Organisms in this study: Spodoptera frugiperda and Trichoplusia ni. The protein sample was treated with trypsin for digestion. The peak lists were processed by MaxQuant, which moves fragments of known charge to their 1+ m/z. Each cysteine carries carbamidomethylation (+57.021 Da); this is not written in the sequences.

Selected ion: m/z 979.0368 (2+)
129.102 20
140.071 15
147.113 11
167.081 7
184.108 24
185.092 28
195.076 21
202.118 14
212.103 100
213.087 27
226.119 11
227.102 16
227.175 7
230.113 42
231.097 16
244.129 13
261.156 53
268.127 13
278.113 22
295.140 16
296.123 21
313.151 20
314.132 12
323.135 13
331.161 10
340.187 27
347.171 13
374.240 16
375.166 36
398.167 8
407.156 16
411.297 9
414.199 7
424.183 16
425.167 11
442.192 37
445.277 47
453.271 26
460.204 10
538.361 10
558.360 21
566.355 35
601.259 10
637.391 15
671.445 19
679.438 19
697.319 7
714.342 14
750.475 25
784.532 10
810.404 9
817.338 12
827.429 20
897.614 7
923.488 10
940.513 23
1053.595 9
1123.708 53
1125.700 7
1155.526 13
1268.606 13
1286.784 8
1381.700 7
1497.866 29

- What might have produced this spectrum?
  QTTEPNYPELLLIAINK 99%

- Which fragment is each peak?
  147.113 = y1 | 261.156 = y2 | 374.240 = y3 | 445.277 = y4 | 558.360 = y5 | 671.445 = y6 | 784.532 = y7 | 897.614 = y8 | 1123.708 = y10 | 1497.866 = y13 | 230.113 = b2 | 331.161 = b3 | 460.204 = b4 | 129.102 = y1-H2O | 244.129 = y2-NH3 | 212.103 = b2-H2O | 213.087 = b2-NH3 | 313.151 = b3-H2O | 314.132 = b3-NH3 | 442.192 = b4-H2O | 817.338 = b7-NH3 | 1155.526 = b10-H2O | 1268.606 = b11-H2O | 1381.700 = b12-H2O | 202.118 = a2 | 227.102 = int. EP | 227.175 = int. LL | 231.097 = int. TE | 278.113 = int. NY | 340.187 = int. PEL | 375.166 = int. PNY | 411.297 = int. LLIA | 453.271 = int. PELL | 566.355 = int. PELLL | 601.259 = int. PNYPE | 679.438 = int. PELLLI | 714.342 = int. PNYPEL

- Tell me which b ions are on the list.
  b2, b3 and b4.

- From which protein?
  Myosin-VIIa isoform X1 (LOC118273718, A0A9R0ENE9, Spodoptera frugiperda), residues 2072 to 2088; number of other genes with the same peptide: 3.

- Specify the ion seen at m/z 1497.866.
  m/z 1497.866 is due to y13, that is, the last 13 residues (PNYPELLLIAINK), charge 1+.